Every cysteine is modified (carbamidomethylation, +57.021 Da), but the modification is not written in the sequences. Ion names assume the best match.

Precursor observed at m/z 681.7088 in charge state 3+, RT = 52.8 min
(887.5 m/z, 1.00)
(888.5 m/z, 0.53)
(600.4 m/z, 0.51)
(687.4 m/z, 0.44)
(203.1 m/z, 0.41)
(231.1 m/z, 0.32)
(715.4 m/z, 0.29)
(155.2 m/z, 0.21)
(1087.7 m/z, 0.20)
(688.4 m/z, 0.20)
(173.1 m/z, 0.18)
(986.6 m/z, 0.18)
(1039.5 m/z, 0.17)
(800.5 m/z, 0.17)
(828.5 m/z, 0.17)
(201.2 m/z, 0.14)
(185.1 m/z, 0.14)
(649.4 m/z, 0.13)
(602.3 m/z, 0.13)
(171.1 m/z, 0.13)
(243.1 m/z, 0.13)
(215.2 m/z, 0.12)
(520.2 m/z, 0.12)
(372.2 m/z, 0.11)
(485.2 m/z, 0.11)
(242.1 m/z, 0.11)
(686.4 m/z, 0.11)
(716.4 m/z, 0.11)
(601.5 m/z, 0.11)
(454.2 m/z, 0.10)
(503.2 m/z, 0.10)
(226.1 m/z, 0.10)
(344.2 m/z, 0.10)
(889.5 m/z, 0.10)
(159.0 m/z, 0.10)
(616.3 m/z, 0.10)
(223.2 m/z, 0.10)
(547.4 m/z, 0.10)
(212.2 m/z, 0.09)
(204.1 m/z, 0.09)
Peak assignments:
503.2	y4
600.4	y5 +P
687.4	y6 +S
800.5	y7 +I
887.5	y8 +S
986.6	y9 +V
1087.7	y10 +T
231.1	b2 +VM
344.2	b3 +L
602.3	b5 +EE
715.4	b6 +I
828.5	b7 +L
203.1	a2
601.5	y5 isotope
688.4	y6 isotope
716.4	b6 isotope
888.5	y8 isotope
Best hit: VMLEEILQTVSISPQIDK
Estimated confidence: almost certain
PTMs: none
Calculated monoisotopic mass: 2042.0969 Da
Intensity explained: 64%
Observed mass: 2042.105 Da
Residues the ladder does not order: V1-M2, Q15-K18

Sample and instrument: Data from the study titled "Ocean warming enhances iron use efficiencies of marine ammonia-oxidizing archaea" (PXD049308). Taxon: Nitrosopumilus maritimus SCM1. The study asks how growth temperature and iron availability interact to shape iron requirements and iron use efficiency in the marine ammonia-oxidizing archaeon Nitrosopumilus maritimus SCM1. Cultures were grown at 23, 27 and 32 °C under low-iron (250 nM) and high-iron (1.25 µM) conditions, and whole-cell proteomes were compared. Sample conditions: strain: SCM1; material: whole cells; medium: trace metal clean medium with 1 mM ammonia. enzyme=trypsin. The instrument used was Orbitrap Fusion. Expect fragment mass errors of up to 0.5 m/z.